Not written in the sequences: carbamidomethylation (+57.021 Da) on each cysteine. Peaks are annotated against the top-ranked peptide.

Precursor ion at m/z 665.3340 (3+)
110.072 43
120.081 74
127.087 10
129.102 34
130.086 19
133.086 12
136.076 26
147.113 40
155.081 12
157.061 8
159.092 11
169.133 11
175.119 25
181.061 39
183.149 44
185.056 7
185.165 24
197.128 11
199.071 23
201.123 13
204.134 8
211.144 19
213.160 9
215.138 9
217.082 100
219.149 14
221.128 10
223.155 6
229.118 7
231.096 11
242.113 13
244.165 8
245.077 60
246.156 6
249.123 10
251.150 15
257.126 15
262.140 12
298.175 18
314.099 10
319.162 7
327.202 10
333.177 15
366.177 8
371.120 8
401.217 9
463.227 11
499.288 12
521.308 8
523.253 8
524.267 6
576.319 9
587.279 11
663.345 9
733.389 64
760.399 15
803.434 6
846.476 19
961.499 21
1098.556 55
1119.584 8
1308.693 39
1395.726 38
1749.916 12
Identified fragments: y1 +K 147.113; y2 +D 262.140; y3 +A 333.177; y4 +W(+3.99) 523.253; y6 +PL 733.389; y7 +I 846.476; y8 +D 961.499; y9 +H 1098.556; y11 +PL 1308.693; y12 +S 1395.726; y14++ +PI 803.434; y16 +SG 1749.916; b2 +DE 245.077; y1-H2O 129.102; y1-NH3 130.086; b3-H2O 314.099; b4-H2O 371.120; a2 217.082; int. GP-CO 127.087; int. GP 155.081; int. PI-CO 183.149; int. IS 201.123; int. PI 211.144; int. LH-CO 223.155; int. DI 229.118; int. SGP 242.113; int. LH 251.150; int. PIS 298.175; int. LHD 366.177; int. PLW(+3.99) 401.217; int. PLHD 463.227; int. PLW(+3.99)AD 587.279; immonium H 110.072; immonium W 159.092
Leading candidate: DESGPISPLHDIPLW(+3.99)ADK (probable)
Modifications: oxidation to kynurenine on W15
Formula: C89H136N22O30
Calculated monoisotopic mass: 1992.9793 Da
Precursor mass error: +0.5 ppm
Bond coverage: 12 of 17
Observed mass: 1992.980 Da
Stretches of unproven order: D1-E2, S3-G4, P5-I6, P8-L9, P13-L14

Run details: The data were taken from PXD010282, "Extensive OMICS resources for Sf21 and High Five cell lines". Species listed for the study: Spodoptera frugiperda and Trichoplusia ni. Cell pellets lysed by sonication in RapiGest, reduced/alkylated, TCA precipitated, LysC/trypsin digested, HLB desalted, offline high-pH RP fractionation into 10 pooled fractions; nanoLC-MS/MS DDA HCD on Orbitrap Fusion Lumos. The sample: strain: Sf21; material: cells; extract: tryptic peptides, high pH reversed-phase prefractionated; method: MaxQuant Andromeda peak list, HCD FTMS. Digestion protease: trypsin. Fragments with a clear isotope pattern were recalculated as singly charged ions.